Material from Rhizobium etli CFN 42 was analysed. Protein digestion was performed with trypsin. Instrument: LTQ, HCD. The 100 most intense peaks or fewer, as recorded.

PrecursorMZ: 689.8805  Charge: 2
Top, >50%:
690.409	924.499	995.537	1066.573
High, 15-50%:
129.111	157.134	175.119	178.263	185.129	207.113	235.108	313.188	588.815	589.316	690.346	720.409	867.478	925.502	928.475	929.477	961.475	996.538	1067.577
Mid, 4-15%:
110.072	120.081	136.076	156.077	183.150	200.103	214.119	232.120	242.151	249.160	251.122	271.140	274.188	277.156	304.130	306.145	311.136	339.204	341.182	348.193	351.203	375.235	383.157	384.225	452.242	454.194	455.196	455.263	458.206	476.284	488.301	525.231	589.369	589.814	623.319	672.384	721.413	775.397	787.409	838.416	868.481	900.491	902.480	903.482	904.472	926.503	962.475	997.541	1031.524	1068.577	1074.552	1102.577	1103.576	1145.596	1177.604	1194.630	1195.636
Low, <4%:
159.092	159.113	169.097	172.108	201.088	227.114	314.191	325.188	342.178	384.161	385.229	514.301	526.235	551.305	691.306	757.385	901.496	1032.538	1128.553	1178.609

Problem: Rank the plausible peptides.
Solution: ALQAAGFMITSIR (confidence 0.99)

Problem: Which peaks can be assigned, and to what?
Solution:
m/z 120.081: immonium F
m/z 157.134: a2
m/z 172.108: int(QA-CO)
m/z 175.119: y1
m/z 185.129: b2
m/z 200.103: int(QA)
m/z 242.151: int(LQ)
m/z 271.140: int(QAA)
m/z 313.188: b3
m/z 314.191: b3 iso1
m/z 375.235: y3
m/z 384.225: b4
m/z 385.229: b4 iso1
m/z 455.263: b5
m/z 476.284: y4
m/z 588.815: y11-H2O 2+
m/z 589.316: y11-H2O 2+ iso1
m/z 589.369: y5
m/z 589.814: y11-H2O 2+ iso2
m/z 720.409: y6
m/z 721.413: y6 iso1
m/z 867.478: y7
m/z 868.481: y7 iso1
m/z 903.482: b9
m/z 924.499: y8
m/z 925.502: y8 iso1
m/z 926.503: y8 iso2
m/z 995.537: y9
m/z 996.538: y9 iso1
m/z 997.541: y9 iso2
m/z 1066.573: y10
m/z 1067.577: y10 iso1
m/z 1068.577: y10 iso2
m/z 1177.604: y11-NH3
m/z 1178.609: y11-NH3 iso1
m/z 1194.630: y11
m/z 1195.636: y11 iso1
Another precursor seems to contribute: YLAMLDAALAGNR (2+), giving b2 277.156, b3 348.193, y7 672.384, y8 787.409, y9 900.491, y11 1102.577